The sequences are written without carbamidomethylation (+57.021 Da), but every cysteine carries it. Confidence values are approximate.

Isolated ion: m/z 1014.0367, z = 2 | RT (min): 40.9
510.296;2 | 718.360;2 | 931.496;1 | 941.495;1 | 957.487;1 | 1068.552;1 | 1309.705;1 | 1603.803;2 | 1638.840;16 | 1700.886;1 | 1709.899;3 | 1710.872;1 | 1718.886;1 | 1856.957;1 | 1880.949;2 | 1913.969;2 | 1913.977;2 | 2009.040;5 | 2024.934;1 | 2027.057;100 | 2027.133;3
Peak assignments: 510.30 (y4), 931.50 (y8), 1068.55 (y9 +H), 1309.71 (y12 +GAL), 1638.84 (y15 +PTM), 1709.90 (y16 +A), 1856.96 (y17 +F), 1913.97 (y18 +G), 957.49 (y18²⁺), 718.36 (b7), 1880.95 (b18), 941.50 (b10-H2O), 2027.06 (p)
Sequences that fit: {"IGFAPTMGALHNGHLSLYK": "99%"}
Modifications: none | Molecular formula: C93H143N25O24S | Monoisotopic mass: 2026.0459 Da | Precursor error: +6.4 ppm | Matched intensity: 89% | Taxon: Chryseobacterium nematophagum

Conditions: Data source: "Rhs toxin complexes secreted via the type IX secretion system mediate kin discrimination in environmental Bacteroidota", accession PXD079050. Sample source (organism): Chryseobacterium nematophagum. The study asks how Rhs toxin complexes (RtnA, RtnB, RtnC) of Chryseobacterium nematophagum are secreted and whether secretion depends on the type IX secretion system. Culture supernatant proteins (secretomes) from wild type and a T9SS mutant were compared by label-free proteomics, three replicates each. Conditions of this sample: material: culture supernatant (secreted proteins); time: overnight culture; extract: TCA precipitation. Digestion protease: trypsin. Instrument for these spectra: timsTOF HT.